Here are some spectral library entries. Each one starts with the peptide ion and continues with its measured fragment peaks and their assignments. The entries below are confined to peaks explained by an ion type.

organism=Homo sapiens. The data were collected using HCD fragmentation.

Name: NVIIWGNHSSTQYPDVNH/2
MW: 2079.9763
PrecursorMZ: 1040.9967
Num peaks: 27
110.072 710 imm. H
156.077 651 y1+
186.123 648 a2+
214.118 999 b2+
252.109 173 y2-H2O+
253.092 60 y2-NH3+
270.119 469 y2+
327.202 998 b3+
369.189 178 y3+
426.198 218 internal PDVN
440.284 301 b4+
564.241 87 y5-NH3+
581.267 877 y5+
744.328 202 y6+
821.349 239 y14++
877.890 171 y15++
934.455 234 y16++
973.433 69 y8+
1032.476 71 prec-NH3++
1129.505 60 y10-H2O+
1147.508 80 y10+
1284.559 90 y11+
1455.632 367 y13+
1500.727 352 b13+
1624.665 74 y14-NH3+
1641.694 279 y14+
1712.780 87 b15+
Confidence in the match: 0.99

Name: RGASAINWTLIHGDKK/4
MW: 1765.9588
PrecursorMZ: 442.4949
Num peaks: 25
110.072 257 imm. H
129.103 999 y1-H2O+
130.087 322 y1-NH3+
147.113 568 y1+
159.092 665 imm. W
275.208 597 y2+
310.115 194 internal HGD
354.190 251 b4-H2O+
372.200 450 b4+
386.205 227 internal SAIN
405.748 172 y7++
447.258 416 y4+
456.270 407 y8++
528.326 329 a6+
540.800 163 y9-NH3++
549.310 405 y9++
556.324 746 b6+
566.307 158 y5-H2O+
584.316 634 y5+
597.823 401 y10-NH3++
606.332 417 y10++
670.366 364 b7+
697.400 338 y6+
810.485 370 y7+
911.535 470 y8+
Confidence in the match: 0.90